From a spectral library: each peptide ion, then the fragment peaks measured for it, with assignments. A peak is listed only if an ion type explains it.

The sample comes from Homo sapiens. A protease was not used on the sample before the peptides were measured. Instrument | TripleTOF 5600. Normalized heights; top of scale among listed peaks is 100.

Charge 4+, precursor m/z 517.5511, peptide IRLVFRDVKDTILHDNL
110.0710, 85 imm H; 120.0830, 21 imm F; 132.0970, 28 y1; 253.1670, 55 b2-NH3;
450.7830, 65 b7++; 481.2110, 23 y4-NH3; 482.3390, 23 b4; 498.2340, 28 y4;
513.2980, 23 parent-NH3++++; 594.3080, 21 y5-NH3; 608.0220, 32 b15+++; 611.3150, 22 y5;
646.0310, 21 b16+++; 672.3990, 30 b11++; 728.9420, 16 b12++; 785.4860, 85 b6;
883.5170, 31 b7-NH3; 900.5370, 100 b7; 968.5350, 26 b16++; 1127.7080, 47 b9;
1242.7300, 73 b10; 1325.7300, 27 b11-H2O; 1438.8380, 26 b12-H2O; 1541.9510, 24 a13;
1569.9060, 18 b13; 1678.9910, 30 a14; 1706.9890, 23 b14; 1822.0170, 42 b15;
1918.0490, 35 b16-H2O; 1936.0780, 44 b16
Assignment confidence: 99%

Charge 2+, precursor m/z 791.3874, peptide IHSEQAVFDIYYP
110.0740, 22 imm H; 136.0750, 68 imm Y; 279.1430, 33 y2; 666.3170, 36 b6;
747.4060, 18 b7-H2O; 765.4010, 100 b7; 1027.4850, 81 b9; 1122.5510, 21 b10-H2O;
1140.5750, 83 b10; 1303.6331, 94 b11; 1468.6370, 48 y12
Assignment confidence: 99%

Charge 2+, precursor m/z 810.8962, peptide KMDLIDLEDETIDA
330.1740, 15 int. TID; 342.2060, 15 int. DLI; 360.1650, 10 int. MDL; 374.1310, 11 int. EDE;
375.1750, 22 b3; 457.2340, 14 int. DLID; 473.2010, 17 int. DLED; 488.2700, 11 b4;
601.3500, 34 b5; 716.3740, 45 b6; 829.4700, 15 b7; 958.5000, 19 b8;
1073.5300, 50 b9; 1202.5820, 38 b10; 1285.6219, 100 b11-H2O; 1303.6160, 75 b11;
1398.6710, 13 b12-H2O; 1531.7450, 15 b13; 1620.8130, 18 parent
Assignment confidence: 99%